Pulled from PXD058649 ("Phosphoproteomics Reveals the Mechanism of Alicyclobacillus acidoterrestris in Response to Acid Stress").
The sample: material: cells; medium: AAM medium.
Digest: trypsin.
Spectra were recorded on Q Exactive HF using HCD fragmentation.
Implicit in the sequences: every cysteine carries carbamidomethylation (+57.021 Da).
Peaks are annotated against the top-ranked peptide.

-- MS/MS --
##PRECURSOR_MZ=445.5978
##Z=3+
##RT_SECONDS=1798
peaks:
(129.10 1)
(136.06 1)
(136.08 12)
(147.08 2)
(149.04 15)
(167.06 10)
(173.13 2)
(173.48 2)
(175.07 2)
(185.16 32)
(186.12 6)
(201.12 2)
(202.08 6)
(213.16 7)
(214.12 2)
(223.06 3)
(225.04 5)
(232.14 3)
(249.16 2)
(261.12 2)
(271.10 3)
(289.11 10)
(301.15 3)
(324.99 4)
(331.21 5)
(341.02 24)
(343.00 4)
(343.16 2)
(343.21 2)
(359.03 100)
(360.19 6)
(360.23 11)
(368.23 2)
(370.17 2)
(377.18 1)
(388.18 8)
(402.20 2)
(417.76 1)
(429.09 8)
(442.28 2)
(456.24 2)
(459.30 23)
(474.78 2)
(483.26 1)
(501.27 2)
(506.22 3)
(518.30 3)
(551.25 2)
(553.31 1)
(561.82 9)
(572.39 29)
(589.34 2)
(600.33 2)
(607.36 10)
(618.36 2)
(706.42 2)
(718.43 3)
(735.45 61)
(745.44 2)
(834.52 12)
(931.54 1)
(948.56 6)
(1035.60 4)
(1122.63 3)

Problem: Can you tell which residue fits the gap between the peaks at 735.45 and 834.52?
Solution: The peaks are 99.07 apart, matching valine (V) with residue mass 99.07.

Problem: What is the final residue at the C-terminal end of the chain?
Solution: Lysine (K)

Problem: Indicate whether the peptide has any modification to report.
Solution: None.

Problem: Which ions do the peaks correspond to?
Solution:
129.10 y1-H2O
136.08 imm Y
147.08 int(SS-CO)
173.13 int(LS-CO)
175.07 int(SS)
185.16 a2
186.12 int(NV-CO)
201.12 int(LS)
202.08 int(SN)
213.16 b2
214.12 int(NV)
271.10 int(SSN-H2O)
289.11 int(SSN)
301.15 int(SNV)
343.21 y3-NH3
360.23 y3
368.23 y6++
377.18 int(NVY)
388.18 int(SSNV)
402.20 int(LSSN)
417.76 y7++
442.28 y4-NH3
459.30 y4
474.78 y8++
483.26 b5-H2O
501.27 b5
518.30 y9++
553.31 y10-NH3++
561.82 y10++
572.39 y5
600.33 b6
618.36 y11++
718.43 y6-NH3
735.45 y6
834.52 y7
931.54 y8-NH3
948.56 y8
1035.60 y9
1122.63 y10

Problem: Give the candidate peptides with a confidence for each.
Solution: VLSSNVYIVGRK
Assignment confidence: confident

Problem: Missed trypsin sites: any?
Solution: 1, C-terminal to R11.